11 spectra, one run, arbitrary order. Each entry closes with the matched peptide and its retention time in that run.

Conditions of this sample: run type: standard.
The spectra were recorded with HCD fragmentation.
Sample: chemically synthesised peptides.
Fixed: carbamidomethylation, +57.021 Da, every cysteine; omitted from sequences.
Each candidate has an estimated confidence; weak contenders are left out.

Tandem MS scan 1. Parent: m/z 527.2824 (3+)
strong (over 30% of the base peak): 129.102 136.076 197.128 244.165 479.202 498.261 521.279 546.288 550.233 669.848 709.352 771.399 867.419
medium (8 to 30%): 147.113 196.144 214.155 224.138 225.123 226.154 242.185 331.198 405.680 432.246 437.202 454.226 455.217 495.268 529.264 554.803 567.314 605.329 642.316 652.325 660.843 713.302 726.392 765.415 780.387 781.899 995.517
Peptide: QLETLKSAYNTSPK
Conf.: near certain, 99%
Also possible: none
Peak labels: 129.102: y1-H2O; 136.076: imm(Y); 147.113: y1; 214.155: a2; 224.138: b2-H2O; 225.123: b2-NH3; 226.154: y2-H2O; 242.185: int. LK; 244.165: y2; 331.198: y3; 432.246: y4; 454.226: b4-H2O; 455.217: b4-NH3; 498.261: y9 2+; 521.279: precursor-H2O 3+; 529.264: y5-NH3; 546.288: y5; 554.803: y10 2+; 567.314: b5-H2O; 605.329: y11 2+; 660.843: y12-H2O 2+; 669.848: y12 2+; 709.352: y6; 726.392: y13 2+; 780.387: y7; 867.419: y8; 995.517: y9
Elution time: 24.5 minutes

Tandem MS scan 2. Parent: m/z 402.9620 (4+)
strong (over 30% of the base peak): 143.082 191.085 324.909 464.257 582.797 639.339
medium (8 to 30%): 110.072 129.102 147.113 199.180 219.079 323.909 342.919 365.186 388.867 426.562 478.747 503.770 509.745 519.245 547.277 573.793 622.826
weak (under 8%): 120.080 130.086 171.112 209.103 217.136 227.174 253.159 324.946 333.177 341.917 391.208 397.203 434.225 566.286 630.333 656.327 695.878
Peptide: SMLIAHQRTHTGEK
Conf.: near certain, 99%
Also possible: none
Peak labels: 110.072: imm(H); 129.102: y1-H2O; 130.086: y1-NH3; 147.113: y1; 191.085: a2; 199.180: int. LI-CO; 209.103: y4-NH3 2+; 219.079: b2; 227.174: int. LI; 333.177: y3; 365.186: y9 3+; 388.867: y10 3+; 391.208: b7 2+; 426.562: y11 3+; 434.225: y4; 464.257: y12 3+; 478.747: y8 2+; 547.277: y9 2+; 573.793: y10-H2O 2+; 582.797: y10 2+; 630.333: y11-H2O 2+; 639.339: y11 2+; 695.878: y12 2+
Elution time: 12.6 minutes

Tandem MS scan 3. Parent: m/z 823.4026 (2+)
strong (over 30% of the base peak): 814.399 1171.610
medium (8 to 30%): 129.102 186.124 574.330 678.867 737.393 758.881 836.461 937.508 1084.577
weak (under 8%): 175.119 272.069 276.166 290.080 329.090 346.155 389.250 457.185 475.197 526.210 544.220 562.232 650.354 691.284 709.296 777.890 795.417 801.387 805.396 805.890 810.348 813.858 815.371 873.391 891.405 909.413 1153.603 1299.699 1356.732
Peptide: ECGKSFTVYGQLTR
Conf.: near certain, 99%
Also possible: none
Peak labels: 175.119: y1; 186.124: int. GK; 272.069: b2-H2O; 276.166: y2; 290.080: b2; 329.090: b3-H2O; 346.155: int. CGK; 389.250: y3; 457.185: b4-H2O; 475.197: b4; 544.220: b5-H2O; 562.232: b5; 574.330: y5; 650.354: y11 2+; 678.867: y12 2+; 691.284: b6-H2O; 709.296: b6; 737.393: y6; 758.881: y13 2+; 810.348: b7; 814.399: precursor-H2O 2+; 836.461: y7; 891.405: b8-H2O; 909.413: b8; 937.508: y8; 1084.577: y9; 1153.603: y10-H2O; 1171.610: y10; 1299.699: y11; 1356.732: y12
Elution time: 31.2 minutes

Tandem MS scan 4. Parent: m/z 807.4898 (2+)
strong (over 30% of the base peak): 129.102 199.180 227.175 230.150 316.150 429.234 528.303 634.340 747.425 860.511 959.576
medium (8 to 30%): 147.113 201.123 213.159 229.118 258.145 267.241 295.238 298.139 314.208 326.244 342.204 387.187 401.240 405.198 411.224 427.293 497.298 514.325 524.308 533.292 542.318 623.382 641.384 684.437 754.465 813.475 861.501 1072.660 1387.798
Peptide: ILSDLIVLITKEEK
Conf.: near certain, 99%
Also possible: none
Peak labels: 129.102: y1-H2O; 147.113: y1; 199.180: a2; 201.123: int. LS; 213.159: int. IV; 227.175: b2; 229.118: int. DL; 230.150: int. TK; 258.145: y2-H2O; 298.139: int. LSD-H2O; 314.208: b3; 316.150: int. LSD; 326.244: int. LIV; 342.204: int. DLI; 387.187: y3-H2O; 401.240: a4; 405.198: y3; 411.224: b4-H2O; 427.293: int. VLIT; 429.234: b4; 514.325: a5; 524.308: b5-H2O; 533.292: y4; 542.318: b5; 634.340: y5; 747.425: y6; 754.465: b7; 860.511: y7; 959.576: y8; 1072.660: y9; 1387.798: y12
Elution time: 54.1 minutes

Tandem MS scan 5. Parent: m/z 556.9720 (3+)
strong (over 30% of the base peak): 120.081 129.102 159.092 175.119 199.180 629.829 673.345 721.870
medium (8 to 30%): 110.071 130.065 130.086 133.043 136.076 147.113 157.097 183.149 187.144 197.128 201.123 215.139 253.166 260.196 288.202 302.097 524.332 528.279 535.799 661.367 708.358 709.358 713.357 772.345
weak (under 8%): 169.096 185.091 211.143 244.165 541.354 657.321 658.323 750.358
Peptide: LLPSGMCQQLPRLR
Conf.: near certain, 99%
Also possible: none
Peak labels: 133.043: imm(C(cam)); 175.119: y1; 199.180: a2; 288.202: y2; 524.332: y4-NH3; 535.799: y8 2+; 541.354: y4; 629.829: y10 2+; 673.345: y11 2+; 713.357: y12-NH3 2+; 721.870: y12 2+
Elution time: 37.9 minutes

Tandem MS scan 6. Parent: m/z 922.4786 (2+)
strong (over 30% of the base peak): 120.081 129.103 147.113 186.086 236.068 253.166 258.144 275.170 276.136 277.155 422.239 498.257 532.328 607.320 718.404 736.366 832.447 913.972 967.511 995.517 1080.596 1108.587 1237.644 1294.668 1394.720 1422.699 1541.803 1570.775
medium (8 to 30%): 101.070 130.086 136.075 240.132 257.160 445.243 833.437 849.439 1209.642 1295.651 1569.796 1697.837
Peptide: IRYVWNYLEGQFQK
Conf.: near certain, 99%
Also possible: none
Peak labels: 101.070: imm(Q); 120.081: imm(F); 129.103: y1-H2O; 130.086: y1-NH3; 136.075: imm(Y); 147.113: y1; 186.086: int. GQ; 253.166: b2-NH3; 257.160: y2-H2O; 258.144: y2-NH3; 275.170: y2; 276.136: int. QF; 277.155: int. YL; 422.239: y3; 498.257: b7 2+; 532.328: b4; 607.320: y5; 718.404: b5; 736.366: y6; 832.447: b6; 849.439: y7; 913.972: precursor-NH3 2+; 967.511: a7; 995.517: b7; 1080.596: a8; 1108.587: b8; 1209.642: a9; 1237.644: b9; 1294.668: b10; 1394.720: a11; 1422.699: b11; 1569.796: b12; 1697.837: b13
Elution time: 45.5 minutes

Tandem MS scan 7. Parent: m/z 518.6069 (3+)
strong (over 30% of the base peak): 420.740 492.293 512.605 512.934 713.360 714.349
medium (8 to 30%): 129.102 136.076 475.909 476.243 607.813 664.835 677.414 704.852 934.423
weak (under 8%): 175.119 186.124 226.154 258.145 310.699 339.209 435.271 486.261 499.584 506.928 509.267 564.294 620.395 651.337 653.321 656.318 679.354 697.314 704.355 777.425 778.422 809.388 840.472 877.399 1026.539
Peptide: KPNSTGEYGKGFIR
Conf.: near certain, 99%
Also possible: none
Peak labels: 136.076: imm(Y); 175.119: y1; 186.124: int. GK; 226.154: b2; 310.699: y5 2+; 339.209: y6 2+; 420.740: y7 2+; 435.271: y3; 475.909: y13 3+; 476.243: y13 3+ isotope; 492.293: y4; 512.605: precursor-H2O 3+; 512.934: precursor-NH3 3+; 564.294: y10 2+; 607.813: y11 2+; 620.395: y5; 656.318: y12-NH3 2+; 664.835: y12 2+; 677.414: y6; 697.314: b7-NH3; 704.355: y13-H2O 2+; 704.852: y13-NH3 2+; 713.360: y13 2+; 714.349: b7; 840.472: y7; 877.399: b8; 934.423: b9; 1026.539: y9
Elution time: 21.4 minutes

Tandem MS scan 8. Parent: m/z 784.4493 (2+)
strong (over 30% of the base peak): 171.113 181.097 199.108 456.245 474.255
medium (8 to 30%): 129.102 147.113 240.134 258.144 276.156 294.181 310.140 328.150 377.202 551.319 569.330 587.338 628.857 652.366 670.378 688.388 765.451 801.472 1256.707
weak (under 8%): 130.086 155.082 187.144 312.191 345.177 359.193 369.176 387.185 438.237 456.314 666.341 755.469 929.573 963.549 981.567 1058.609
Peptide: PTIPTEKLTIPTEK
Conf.: near certain, 99%
Also possible: none
Peak labels: 129.102: y1-H2O; 130.086: y1-NH3; 147.113: y1; 171.113: a2; 181.097: b2-H2O; 199.108: b2; 258.144: y2-H2O; 276.156: y2; 294.181: b3-H2O; 310.140: int. PTE-H2O; 312.191: b3; 328.150: int. PTE; 359.193: y3-H2O; 377.202: y3; 456.245: y4-H2O; 474.255: y4; 569.330: y5-H2O; 587.338: y5; 628.857: y11 2+; 670.378: y6-H2O; 688.388: y6; 801.472: y7; 929.573: y8; 963.549: b9-H2O; 981.567: b9; 1058.609: y9; 1256.707: y11
Elution time: 34.4 minutes

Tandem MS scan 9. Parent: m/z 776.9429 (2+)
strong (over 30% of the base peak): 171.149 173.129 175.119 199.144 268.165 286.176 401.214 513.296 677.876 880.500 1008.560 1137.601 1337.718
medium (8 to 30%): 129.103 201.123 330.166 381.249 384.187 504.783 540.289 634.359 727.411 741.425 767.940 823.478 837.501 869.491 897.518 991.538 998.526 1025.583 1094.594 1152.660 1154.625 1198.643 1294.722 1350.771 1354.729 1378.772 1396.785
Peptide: VVSIEQGGLLRPER
Conf.: near certain, 99%
Also possible: none
Peak labels: 171.149: a2; 173.129: int. SI-CO; 175.119: y1; 199.144: b2; 201.123: int. SI; 268.165: b3-H2O; 286.176: b3; 330.166: int. SIE; 381.249: b4-H2O; 384.187: y3-NH3; 401.214: y3; 504.783: y9-NH3 2+; 513.296: y9 2+; 540.289: y4-NH3; 634.359: y11 2+; 677.876: y12 2+; 727.411: y13 2+; 767.940: precursor-H2O 2+; 823.478: y7-NH3; 880.500: y8-NH3; 897.518: y8; 1008.560: y9-NH3; 1025.583: y9; 1137.601: y10-NH3; 1154.625: y10; 1337.718: y12-NH3; 1350.771: a13; 1378.772: b13
Elution time: 33.4 minutes

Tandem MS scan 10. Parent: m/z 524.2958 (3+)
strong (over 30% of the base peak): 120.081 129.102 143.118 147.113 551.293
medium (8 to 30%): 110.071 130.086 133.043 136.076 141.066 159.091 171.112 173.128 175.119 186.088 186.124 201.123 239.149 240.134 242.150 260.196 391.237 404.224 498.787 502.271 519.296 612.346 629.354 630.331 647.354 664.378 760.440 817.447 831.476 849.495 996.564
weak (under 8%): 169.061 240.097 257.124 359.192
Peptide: GIQKNAQALQQMLK
Conf.: near certain, 99%
Also possible: none
Peak labels: 129.102: y1-H2O; 130.086: y1-NH3; 143.118: a2; 147.113: y1; 171.112: b2; 186.088: int. NA; 242.150: int. IQ; 257.124: int. QQ; 260.196: y2; 391.237: y3; 502.271: y4-NH3; 519.296: y4; 612.346: b6; 630.331: y5-NH3; 647.354: y5; 760.440: y6; 831.476: y7
Elution time: 34.7 minutes

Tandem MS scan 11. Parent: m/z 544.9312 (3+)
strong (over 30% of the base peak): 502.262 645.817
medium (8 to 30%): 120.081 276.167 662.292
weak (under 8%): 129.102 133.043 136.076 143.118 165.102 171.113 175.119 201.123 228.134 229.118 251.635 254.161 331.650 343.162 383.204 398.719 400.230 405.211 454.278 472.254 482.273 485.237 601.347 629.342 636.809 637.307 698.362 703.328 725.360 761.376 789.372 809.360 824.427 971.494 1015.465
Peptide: GGLDPREVFCPETR
Conf.: near certain, 99%
Also possible: none
Peak labels: 120.081: imm(F); 133.043: imm(C(cam)); 143.118: int. GL-CO; 171.113: int. GL; 175.119: y1; 201.123: int. LD-CO; 228.134: b3; 229.118: int. LD; 251.635: y4 2+; 254.161: int. PR; 276.167: y2; 331.650: y5 2+; 343.162: b4; 383.204: int. PRE; 405.211: y3; 482.273: int. LDPR; 485.237: y4-NH3; 502.262: y4; 629.342: int. PREVF; 636.809: y10-H2O 2+; 637.307: y10-NH3 2+; 645.817: y10 2+; 662.292: y5; 703.328: y11 2+; 725.360: b7; 789.372: int. PREVFC; 809.360: y6; 824.427: b8; 971.494: b9
Elution time: 37.8 minutes